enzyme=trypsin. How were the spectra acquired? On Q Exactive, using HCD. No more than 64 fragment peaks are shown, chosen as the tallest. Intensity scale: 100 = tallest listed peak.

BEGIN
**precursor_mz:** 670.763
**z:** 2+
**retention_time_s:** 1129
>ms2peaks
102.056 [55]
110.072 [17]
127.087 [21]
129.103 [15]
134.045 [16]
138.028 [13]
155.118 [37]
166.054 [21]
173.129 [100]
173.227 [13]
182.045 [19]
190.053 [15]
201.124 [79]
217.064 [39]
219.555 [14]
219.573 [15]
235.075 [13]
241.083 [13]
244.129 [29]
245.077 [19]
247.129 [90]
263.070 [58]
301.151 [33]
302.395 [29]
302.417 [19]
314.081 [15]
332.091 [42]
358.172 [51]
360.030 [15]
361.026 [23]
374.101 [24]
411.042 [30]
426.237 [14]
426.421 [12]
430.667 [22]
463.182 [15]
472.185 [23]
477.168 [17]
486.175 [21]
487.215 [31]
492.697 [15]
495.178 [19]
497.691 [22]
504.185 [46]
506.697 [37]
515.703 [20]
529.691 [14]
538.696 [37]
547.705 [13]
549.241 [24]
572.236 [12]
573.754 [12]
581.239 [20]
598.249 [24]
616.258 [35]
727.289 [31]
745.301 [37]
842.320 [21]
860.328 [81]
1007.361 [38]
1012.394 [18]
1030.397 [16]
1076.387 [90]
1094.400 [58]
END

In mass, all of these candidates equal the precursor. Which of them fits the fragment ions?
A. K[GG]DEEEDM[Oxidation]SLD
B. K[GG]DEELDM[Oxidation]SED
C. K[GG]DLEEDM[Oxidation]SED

A fits best. The b and y ions that match come to 12 for A, 4 for B and 2 for C.

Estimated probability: 0.99
What each peak is:
y1 +D	134.045
y2 +L	247.129
b2 +K[GG]D	358.172
b3 +E	487.215
b4 +E	616.258
b5 +E	745.301
b6 +D	860.328
b6++	430.667
b7 +M[Oxidation]	1007.361
b7++	504.185
b8 +S	1094.400
b8++	547.705
y4-H2O	463.182
b4-H2O	598.249
b5-H2O	727.289
b6-H2O	842.320
b7-H2O++	495.178
b8-CH4SO	1030.397
b8-H2O	1076.387
b8-H2O++	538.696
imm E	102.056